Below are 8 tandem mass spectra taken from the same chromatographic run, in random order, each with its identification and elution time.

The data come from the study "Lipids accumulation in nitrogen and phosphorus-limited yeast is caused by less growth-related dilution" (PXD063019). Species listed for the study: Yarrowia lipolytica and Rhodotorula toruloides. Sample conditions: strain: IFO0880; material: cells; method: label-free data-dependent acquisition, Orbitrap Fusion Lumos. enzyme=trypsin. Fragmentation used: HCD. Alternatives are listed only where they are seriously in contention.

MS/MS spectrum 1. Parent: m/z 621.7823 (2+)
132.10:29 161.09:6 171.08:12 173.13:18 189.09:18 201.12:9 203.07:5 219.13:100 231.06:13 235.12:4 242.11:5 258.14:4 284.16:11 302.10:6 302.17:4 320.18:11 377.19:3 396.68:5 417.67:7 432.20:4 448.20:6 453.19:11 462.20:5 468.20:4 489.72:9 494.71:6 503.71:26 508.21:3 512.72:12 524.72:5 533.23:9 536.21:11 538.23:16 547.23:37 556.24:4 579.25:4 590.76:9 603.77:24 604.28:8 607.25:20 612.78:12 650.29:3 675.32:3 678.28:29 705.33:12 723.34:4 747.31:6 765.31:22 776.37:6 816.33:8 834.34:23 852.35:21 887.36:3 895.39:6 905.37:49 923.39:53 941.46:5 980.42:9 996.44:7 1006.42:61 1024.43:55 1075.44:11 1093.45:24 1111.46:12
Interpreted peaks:
- 219.13: y(2)+
- 1006.42: b(11)-H2O+
- 1024.43: b(11)+
- 923.39: b(10)+
- 905.37: b(10)-H2O+
- 547.23: b(12)-H2O++
- 678.28: b(7)+
- 132.10: y(1)+
- 503.71: b(11)-H2O++
- 1093.45: b(12)-H2O+
- 834.34: b(9)-H2O+
- 765.31: b(8)+
- 852.35: b(9)+
- 607.25: b(6)+
- 189.09: int TS
- 231.06: b(2)+
- 1111.46: b(12)+
- 512.72: b(11)++
- 612.78: prec-H2O++
- 171.08: int TS-H2O
- 320.18: y(3)+
- 536.21: b(5)+
- 453.19: b(10)-H2O++
- 201.12: y(2)-H2O+
- 417.67: b(9)-H2O++
- 996.44: a(11)+
- 161.09: int TS-CO
- 747.31: b(8)-H2O+
- 302.10: b(3)+
- 895.39: a(10)+
- 462.20: b(10)++
- 203.07: a(2)+
- 941.46: y(10)+
- 579.25: a(6)+
- 235.12: int PH
- 556.24: b(12)++
- 302.17: y(3)-H2O+
- 508.21: a(5)+
- 377.19: int APHA
- 650.29: a(7)+
Best match: DDAPHAASSATSL
Confidence: almost certain, 99%
Retention time: 33.9 min

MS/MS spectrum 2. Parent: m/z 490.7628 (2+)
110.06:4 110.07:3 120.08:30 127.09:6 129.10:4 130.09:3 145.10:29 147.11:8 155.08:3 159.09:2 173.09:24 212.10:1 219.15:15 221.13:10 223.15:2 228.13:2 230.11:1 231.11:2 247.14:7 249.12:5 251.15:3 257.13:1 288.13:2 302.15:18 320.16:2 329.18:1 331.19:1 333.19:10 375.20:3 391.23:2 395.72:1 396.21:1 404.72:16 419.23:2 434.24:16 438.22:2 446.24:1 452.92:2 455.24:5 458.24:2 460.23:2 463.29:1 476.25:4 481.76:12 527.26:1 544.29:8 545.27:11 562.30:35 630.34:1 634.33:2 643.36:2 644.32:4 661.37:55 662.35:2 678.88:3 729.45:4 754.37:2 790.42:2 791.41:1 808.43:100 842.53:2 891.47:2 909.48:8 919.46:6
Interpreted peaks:
- 808.43: y(6)+
- 661.37: y(5)+
- 562.30: y(4)+
- 120.08: F immonium
- 145.10: a(2)+
- 173.09: b(2)+
- 302.15: b(3)-H2O+
- 404.72: y(6)++
- 434.24: y(3)+
- 219.15: int FV-CO
- 481.76: prec-H2O++
- 545.27: y(4)-NH3+
- 221.13: int TF-CO
- 333.19: y(2)+
- 909.48: y(7)+
- 544.29: y(4)-H2O+
- 147.11: y(1)+
- 247.14: int FV
- 249.12: int TF
- 455.24: y(7)++
- 129.10: y(1)-H2O+
- 476.25: int TFVQ
- 155.08: b(2)-H2O+
- 375.20: int FVQ
- 130.09: y(1)-NH3+
- 790.42: y(6)-H2O+
- 320.16: b(3)+
- 231.11: int TF-H2O
- 891.47: y(7)-H2O+
- 159.09: W immonium
- 288.13: int TW
- 228.13: int VQ
- 391.23: a(4)+
- 643.36: y(5)-H2O+
- 419.23: b(4)+
- 329.18: int VQT
- 331.19: y(5)++
- 791.41: y(6)-NH3+
- 396.21: y(6)-NH3++
- 446.24: y(7)-H2O++
- 230.11: int QT
- 212.10: int QT-H2O
- 395.72: y(6)-H2O++
Best match: ATFVQTWK
Confidence: almost certain, 99%
Retention time: 45.1 min

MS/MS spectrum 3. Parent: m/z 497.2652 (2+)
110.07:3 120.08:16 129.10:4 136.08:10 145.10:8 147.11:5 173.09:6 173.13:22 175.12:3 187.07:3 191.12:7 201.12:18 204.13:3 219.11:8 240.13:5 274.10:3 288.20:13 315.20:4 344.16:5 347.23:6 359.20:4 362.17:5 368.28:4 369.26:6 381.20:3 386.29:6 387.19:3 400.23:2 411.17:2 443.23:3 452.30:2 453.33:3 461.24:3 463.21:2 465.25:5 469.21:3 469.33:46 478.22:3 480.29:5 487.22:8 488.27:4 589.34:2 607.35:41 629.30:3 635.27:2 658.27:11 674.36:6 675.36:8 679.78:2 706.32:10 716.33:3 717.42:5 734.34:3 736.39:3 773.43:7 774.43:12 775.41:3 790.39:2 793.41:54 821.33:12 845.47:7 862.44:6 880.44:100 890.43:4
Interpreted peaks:
- 880.44: y(8)+
- 793.41: y(7)+
- 607.35: y(5)+
- 173.13: a(2)+
- 201.12: b(2)+
- 136.08: Y immonium
- 862.44: y(8)-H2O+
- 347.23: y(3)+
- 362.17: int PYT
- 240.13: b(3)-H2O+
- 344.16: int PYT-H2O
- 147.11: y(1)+
- 488.27: prec-H2O++
- 359.20: a(4)+
- 129.10: y(1)-H2O+
- 736.39: y(6)+
- 274.10: int SGE
- 629.30: b(6)-H2O+
- 187.07: int GE
- 387.19: b(4)+
- 461.24: int PYTV
- 589.34: y(5)-H2O+
Best match: ISGEPYTVK
Confidence: almost certain, 99%
Retention time: 29.7 min

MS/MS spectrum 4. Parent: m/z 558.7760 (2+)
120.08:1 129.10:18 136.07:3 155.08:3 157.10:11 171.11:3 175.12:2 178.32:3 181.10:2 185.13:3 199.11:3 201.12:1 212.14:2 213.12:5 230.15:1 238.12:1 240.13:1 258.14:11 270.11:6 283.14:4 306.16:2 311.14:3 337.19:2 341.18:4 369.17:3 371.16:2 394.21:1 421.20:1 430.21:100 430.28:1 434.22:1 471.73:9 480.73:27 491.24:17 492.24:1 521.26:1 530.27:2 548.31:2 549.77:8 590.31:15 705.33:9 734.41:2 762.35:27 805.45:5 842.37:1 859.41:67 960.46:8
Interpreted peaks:
- 430.21: y(8)++
- 859.41: y(8)+
- 762.35: y(7)+
- 480.73: y(9)++
- 129.10: a(2)+
- 491.24: y(4)+
- 590.31: y(5)+
- 157.10: b(2)+
- 258.14: b(3)+
- 471.73: y(9)-H2O++
- 705.33: y(6)+
- 960.46: y(9)+
- 549.77: prec-H2O++
- 270.11: int PGD
- 369.17: int PGDV
- 155.08: int PG
- 199.11: int TP
- 171.11: int TP-CO
- 530.27: y(10)++
- 181.10: int TP-H2O
- 175.12: y(1)+
- 371.16: int TPGD
- 306.16: y(2)+
- 337.19: b(4)-H2O+
- 240.13: b(3)-H2O+
- 421.20: y(8)-H2O++
- 201.12: int VT
- 434.22: y(3)+
- 394.21: b(5)-H2O+
- 842.37: y(8)-NH3+
- 521.26: y(10)-H2O++
- 230.15: a(3)+
Best match: GVTPGDVGQMR
Confidence: almost certain, 99%
Retention time: 34.5 min

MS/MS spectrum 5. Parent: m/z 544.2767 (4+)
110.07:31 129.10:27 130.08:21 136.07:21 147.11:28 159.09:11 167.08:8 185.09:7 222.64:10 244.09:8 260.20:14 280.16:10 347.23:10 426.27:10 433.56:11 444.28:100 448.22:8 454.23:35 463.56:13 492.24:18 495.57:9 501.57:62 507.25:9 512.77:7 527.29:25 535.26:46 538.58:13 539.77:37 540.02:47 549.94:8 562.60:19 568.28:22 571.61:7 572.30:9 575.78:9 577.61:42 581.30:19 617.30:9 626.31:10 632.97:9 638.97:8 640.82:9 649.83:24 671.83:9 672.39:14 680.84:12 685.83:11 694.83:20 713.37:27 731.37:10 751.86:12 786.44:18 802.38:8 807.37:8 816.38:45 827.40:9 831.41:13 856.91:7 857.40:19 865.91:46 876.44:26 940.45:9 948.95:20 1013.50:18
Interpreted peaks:
- 444.28: y(4)+
- 501.57: b(11)+++
- 540.02: prec-NH3++++
- 865.91: b(13)++
- 816.38: b(12)++
- 577.61: b(13)+++
- 539.77: prec-H2O++++
- 110.07: H immonium
- 147.11: y(1)+
- 129.10: y(1)-H2O+
- 713.37: b(5)+
- 876.44: b(6)+
- 527.29: b(4)+
- 649.83: y(11)++
- 136.07: Y immonium
- 130.08: y(1)-NH3+
- 694.83: b(10)++
- 948.95: b(15)-H2O++
- 581.30: y(10)++
- 857.40: b(13)-NH3++
- 786.44: y(7)+
- 1013.50: b(7)+
- 672.39: y(6)+
- 260.20: y(2)+
- 463.56: b(10)+++
- 751.86: b(11)++
- 159.09: W immonium
- 685.83: b(10)-H2O++
- 433.56: y(11)+++
- 626.31: b(9)++
- 222.64: y(4)++
- 426.27: y(4)-H2O+
- 347.23: y(3)+
- 731.37: y(12)++
- 640.82: y(11)-H2O++
- 572.30: y(10)-H2O++
- 507.25: b(7)++
- 617.30: b(9)-H2O++
- 575.78: b(8)++
- 244.09: int NE
- 638.97: b(15)+++
- 807.37: b(12)-H2O++
- 167.08: int PS-H2O
- 549.94: y(13)+++
- 856.91: b(13)-H2O++
- 512.77: y(9)++
- 185.09: int PS
Best match: QRLEWYHHTHNEVPSLK
Confidence: almost certain, 99%
Retention time: 36.8 min

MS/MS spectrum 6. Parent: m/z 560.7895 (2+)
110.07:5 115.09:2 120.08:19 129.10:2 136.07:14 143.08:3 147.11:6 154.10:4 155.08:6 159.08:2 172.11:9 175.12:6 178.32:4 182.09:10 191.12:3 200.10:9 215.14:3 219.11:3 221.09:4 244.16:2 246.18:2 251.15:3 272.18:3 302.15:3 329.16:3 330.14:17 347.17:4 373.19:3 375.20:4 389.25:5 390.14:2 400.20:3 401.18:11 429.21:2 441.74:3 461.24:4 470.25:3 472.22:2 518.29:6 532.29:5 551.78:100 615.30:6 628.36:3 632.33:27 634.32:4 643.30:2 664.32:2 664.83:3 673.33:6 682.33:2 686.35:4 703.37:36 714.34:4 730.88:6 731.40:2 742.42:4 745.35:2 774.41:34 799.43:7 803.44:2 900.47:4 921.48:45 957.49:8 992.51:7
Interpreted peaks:
- 551.78: prec-H2O++
- 921.48: y(8)+
- 703.37: y(6)+
- 774.41: y(7)+
- 632.33: y(5)+
- 120.08: F immonium
- 330.14: b(3)-NH3+
- 401.18: b(4)-NH3+
- 182.09: b(2)-H2O+
- 200.10: b(2)+
- 172.11: a(2)+
- 992.51: y(9)+
- 175.12: y(1)+
- 518.29: y(4)+
- 389.25: y(3)+
- 347.17: b(3)+
- 686.35: y(6)-NH3+
- 461.24: y(8)++
- 329.16: b(3)-H2O+
- 400.20: b(4)-H2O+
- 143.08: int AA
- 191.12: int AF-CO
- 215.14: int TL
- 219.11: int AF
- 115.09: int AA-CO
Best match: QAFAANETLR
Confidence: almost certain, 99%
Retention time: 35.8 min

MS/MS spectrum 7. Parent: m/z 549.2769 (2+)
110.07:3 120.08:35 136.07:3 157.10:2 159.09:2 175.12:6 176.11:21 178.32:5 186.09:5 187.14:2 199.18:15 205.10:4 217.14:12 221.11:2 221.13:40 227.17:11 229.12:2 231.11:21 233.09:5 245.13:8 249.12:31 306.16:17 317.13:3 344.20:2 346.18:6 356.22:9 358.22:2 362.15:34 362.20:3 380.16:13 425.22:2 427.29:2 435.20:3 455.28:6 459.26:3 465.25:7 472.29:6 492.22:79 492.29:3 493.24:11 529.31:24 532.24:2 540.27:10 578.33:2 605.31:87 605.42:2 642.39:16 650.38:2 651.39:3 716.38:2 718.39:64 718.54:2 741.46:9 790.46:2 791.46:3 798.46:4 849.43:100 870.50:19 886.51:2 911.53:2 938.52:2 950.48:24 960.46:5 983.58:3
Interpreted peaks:
- 849.43: y(7)+
- 605.31: y(5)+
- 492.22: y(4)+
- 718.39: y(6)+
- 221.13: a(2)+
- 120.08: F immonium
- 362.15: b(3)-H2O+
- 249.12: b(2)+
- 950.48: y(8)+
- 231.11: b(2)-H2O+
- 306.16: y(2)+
- 199.18: int LL-CO
- 380.16: b(3)+
- 217.14: int ML-CO
- 493.24: b(4)+
- 227.17: int LL
- 540.27: prec-H2O++
- 245.13: int ML
- 465.25: a(4)+
- 175.12: y(1)+
- 346.18: int TML
- 233.09: int TM
- 205.10: int TM-CO
- 435.20: y(3)+
- 459.26: int TMLL
- 425.22: y(7)++
- 358.22: int MLL
Best match: FTMLLGEMR
Confidence: almost certain, 99%
Retention time: 70.6 min

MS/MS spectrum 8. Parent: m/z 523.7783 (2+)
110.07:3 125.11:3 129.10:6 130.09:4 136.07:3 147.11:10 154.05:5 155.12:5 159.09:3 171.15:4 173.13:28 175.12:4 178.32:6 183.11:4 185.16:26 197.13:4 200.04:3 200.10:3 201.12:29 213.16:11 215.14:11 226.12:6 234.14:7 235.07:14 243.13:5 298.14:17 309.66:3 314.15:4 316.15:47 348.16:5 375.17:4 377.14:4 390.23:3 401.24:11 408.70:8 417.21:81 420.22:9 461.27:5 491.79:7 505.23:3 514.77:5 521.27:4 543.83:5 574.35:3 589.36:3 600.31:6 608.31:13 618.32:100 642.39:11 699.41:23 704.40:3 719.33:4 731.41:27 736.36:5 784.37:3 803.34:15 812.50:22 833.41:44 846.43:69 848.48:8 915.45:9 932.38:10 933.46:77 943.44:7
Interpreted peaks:
- 618.32: y(5)+
- 933.46: y(8)+
- 846.43: y(7)+
- 316.15: b(3)+
- 201.12: b(2)+
- 173.13: a(2)+
- 731.41: y(6)+
- 298.14: b(3)-H2O+
- 147.11: y(1)+
- 420.22: y(3)+
- 915.45: y(8)-H2O+
- 234.14: y(2)+
- 129.10: y(1)-H2O+
- 600.31: y(5)-H2O+
- 514.77: prec-H2O++
- 183.11: b(2)-H2O+
- 130.09: y(1)-NH3+
- 521.27: y(4)+
- 159.09: W immonium
- 309.66: y(5)++
Best match: LSDLPTWSK
Confidence: almost certain, 99%
Retention time: 51.0 min